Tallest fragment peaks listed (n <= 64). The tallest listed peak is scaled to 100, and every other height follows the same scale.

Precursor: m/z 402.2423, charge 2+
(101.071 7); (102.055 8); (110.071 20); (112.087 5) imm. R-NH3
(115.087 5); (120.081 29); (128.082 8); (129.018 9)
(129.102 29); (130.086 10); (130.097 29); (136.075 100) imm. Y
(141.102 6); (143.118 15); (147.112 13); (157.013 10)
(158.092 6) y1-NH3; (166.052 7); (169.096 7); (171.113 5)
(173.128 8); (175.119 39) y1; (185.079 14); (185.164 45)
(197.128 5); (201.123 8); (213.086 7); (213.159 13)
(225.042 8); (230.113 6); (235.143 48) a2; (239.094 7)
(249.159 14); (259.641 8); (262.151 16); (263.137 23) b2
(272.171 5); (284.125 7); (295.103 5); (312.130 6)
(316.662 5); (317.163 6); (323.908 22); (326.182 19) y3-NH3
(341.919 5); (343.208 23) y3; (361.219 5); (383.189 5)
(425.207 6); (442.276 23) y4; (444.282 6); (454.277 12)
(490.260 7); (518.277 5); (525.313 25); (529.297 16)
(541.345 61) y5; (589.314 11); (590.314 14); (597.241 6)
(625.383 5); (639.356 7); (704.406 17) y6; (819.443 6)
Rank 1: VYVVPAR (prob. 99%)
Formula: C38H62N10O9
Calculated monoisotopic mass: 802.4701 Da
Mass error: -0.1 ppm
Intensity explained: 39%
Backbone bonds with an ion: 5 of 6
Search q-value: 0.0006
Observed mass: 802.470 Da

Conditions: Sample: Drosophila melanogaster. Digestion enzyme: trypsin. Instrument = Q Exactive; fragmentation = HCD.